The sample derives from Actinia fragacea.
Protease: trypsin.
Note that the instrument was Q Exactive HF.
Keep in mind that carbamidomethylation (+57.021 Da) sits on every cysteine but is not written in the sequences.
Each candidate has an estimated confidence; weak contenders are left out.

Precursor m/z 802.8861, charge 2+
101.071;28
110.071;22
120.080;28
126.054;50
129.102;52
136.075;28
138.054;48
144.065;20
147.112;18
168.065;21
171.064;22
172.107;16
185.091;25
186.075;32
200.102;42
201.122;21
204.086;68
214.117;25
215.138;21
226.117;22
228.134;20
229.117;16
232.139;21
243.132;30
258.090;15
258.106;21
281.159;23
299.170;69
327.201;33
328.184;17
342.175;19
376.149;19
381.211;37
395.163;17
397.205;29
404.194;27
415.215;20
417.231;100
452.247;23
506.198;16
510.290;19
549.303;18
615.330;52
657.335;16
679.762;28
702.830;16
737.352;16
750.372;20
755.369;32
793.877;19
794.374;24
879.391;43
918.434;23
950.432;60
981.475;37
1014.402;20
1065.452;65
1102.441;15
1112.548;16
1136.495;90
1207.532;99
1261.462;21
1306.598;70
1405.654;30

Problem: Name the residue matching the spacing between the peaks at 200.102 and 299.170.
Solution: With a residue mass of 99.068, valine (V) matches the gap of 99.068.

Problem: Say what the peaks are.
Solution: 232.139 -> y2 | 879.391 -> y8 | 950.432 -> y9 | 1065.452 -> y10 | 1136.495 -> y11 | 1207.532 -> y12 | 1306.598 -> y13 | 1405.654 -> y14 | 200.102 -> b2 | 299.170 -> b3 | 281.159 -> b3-H2O | 381.211 -> b4-NH3 | 452.247 -> b5-NH3 | 101.071 -> a1 | 172.107 -> a2 | 793.877 -> parent-H2O++ | 794.374 -> parent-NH3++ | 258.106 -> int AAD

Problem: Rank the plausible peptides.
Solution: QAVVAADAGTCSEIGR (99%)

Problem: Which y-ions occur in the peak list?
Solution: y2, y8, y9, y10, y11, y12, y13 and y14.

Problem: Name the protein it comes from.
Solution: Glutathione hydrolase 1 proenzyme-like (LOC116305715, A0A6P8J145, Actinia tenebrosa), residues 80 to 95.